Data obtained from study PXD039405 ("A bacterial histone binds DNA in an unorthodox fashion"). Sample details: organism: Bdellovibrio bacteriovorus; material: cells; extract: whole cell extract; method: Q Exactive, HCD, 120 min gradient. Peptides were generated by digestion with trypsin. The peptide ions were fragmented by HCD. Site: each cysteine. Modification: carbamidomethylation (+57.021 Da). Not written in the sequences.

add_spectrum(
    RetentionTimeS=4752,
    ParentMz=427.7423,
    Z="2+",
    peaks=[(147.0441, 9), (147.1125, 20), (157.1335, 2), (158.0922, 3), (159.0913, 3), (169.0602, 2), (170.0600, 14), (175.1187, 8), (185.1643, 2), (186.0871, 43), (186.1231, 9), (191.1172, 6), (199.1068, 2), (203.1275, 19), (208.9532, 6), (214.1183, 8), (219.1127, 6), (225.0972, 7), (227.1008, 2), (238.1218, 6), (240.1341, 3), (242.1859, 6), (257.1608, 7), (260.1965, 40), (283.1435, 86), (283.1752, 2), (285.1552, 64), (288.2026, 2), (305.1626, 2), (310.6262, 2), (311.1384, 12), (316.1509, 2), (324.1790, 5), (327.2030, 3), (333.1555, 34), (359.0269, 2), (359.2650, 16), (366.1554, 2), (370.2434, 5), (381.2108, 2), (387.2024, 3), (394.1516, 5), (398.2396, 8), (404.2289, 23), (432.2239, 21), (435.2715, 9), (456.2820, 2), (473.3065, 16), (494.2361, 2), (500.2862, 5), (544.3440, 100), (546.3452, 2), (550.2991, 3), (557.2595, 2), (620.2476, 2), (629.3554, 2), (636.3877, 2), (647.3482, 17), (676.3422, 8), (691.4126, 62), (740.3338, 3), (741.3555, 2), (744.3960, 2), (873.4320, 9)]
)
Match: YFANVLK [0.99]
Mods: none; Chemical formula: C42H63N9O10; Explained intensity: 72%; Bond coverage: 6 of 6; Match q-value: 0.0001; Protein: Methyltransferase (B9G79_13725, A0A1Z3NAQ8); Taxon: Bdellovibrio bacteriovorus; Observed mass: 853.470 Da; Order taken from the database: none
Annotation: 544.3440 [y5], 283.1435 [a2], 285.1552 [int(ANV)], 691.4126 [y6], 186.0871 [int(AN)], 260.1965 [y2], 333.1555 [int(FAN)], 432.2239 [int(FANV)], 147.1125 [y1], 473.3065 [y4], 359.2650 [y3], 311.1384 [b2], 186.1231 [int(NV-28)], 398.2396 [int(ANVL)], 214.1183 [int(NV)], 219.1127 [int(FA)], 191.1172 [int(FA-28)], 242.1859 [y2-18], 327.2030 [int(NVL)], 158.0922 [int(AN-28)], 456.2820 [y4-17]